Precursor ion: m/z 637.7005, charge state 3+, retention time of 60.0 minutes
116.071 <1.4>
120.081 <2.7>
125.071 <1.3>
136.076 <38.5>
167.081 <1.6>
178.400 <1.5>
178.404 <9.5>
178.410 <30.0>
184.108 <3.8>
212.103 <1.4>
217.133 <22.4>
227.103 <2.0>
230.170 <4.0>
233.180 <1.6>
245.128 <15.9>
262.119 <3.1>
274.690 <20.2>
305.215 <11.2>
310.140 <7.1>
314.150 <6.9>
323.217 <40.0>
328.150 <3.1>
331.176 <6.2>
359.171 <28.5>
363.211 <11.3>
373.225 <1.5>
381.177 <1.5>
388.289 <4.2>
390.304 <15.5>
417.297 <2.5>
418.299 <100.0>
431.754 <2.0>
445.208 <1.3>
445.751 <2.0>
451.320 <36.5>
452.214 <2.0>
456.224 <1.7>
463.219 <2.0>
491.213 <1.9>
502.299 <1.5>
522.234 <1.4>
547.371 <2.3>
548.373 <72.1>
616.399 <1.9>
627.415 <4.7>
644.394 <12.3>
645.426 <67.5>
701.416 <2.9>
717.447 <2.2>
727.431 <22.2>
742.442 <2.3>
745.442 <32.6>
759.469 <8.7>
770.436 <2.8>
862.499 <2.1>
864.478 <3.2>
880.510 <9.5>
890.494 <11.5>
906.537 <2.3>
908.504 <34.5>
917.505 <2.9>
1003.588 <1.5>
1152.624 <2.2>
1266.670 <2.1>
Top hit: (tmtpro)-IPETYPFNPPK(tmtpro)
Confidence: 0.99
Calculated mass: 1910.0799 Da | Error: -0.1 ppm | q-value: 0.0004 | Protein: Ubiquitin-conjugating enzyme E2 K (UBE2K, P61086) | Protein's organism: Homo sapiens | Neutral mass: 1910.080 Da | Order taken from the database: P2-E3
What each peak is:
  120.08 F immonium
  136.08 Y immonium
  184.11 internal NP-CO
  212.10 internal NP
  217.13 internal PF-CO
  227.10 internal PE
  245.13 internal PF
  262.12 internal FN
  274.69 y2^2
  305.22 whole tag
  310.14 internal PET-H2O
  323.22 y3^2
  328.15 internal PET
  359.17 internal PFN
  390.30 a1
  418.30 b1
  451.32 y1
  456.22 internal PFNP
  491.21 internal PETY
  502.30 y6^2
  522.23 internal YPFN
  548.37 y2
  616.40 a3
  627.42 y3-H2O
  644.39 b3
  645.43 y3
  717.45 a4
  727.43 b4-H2O
  742.44 y4-NH3
  745.44 b4
  759.47 y4
  880.51 a5
  890.49 b5-H2O
  906.54 y5
  908.50 b5
  1003.59 y6
  1152.62 b7
  1266.67 b8

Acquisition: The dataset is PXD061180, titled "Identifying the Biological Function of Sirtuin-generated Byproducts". The specimen is from Homo sapiens. Recorded for this sample: strain: HCT116; material: cell lysate; extract: soluble fraction after 48-58 °C heat gradient; multiplexed treatments: water control, O-acetyl-ADP-ribose, ADP-ribose, nicotinamide, NAD, AMP (1 mM each). Protease: trypsin. Fragmentation: HCD; instrument: Orbitrap Fusion Lumos.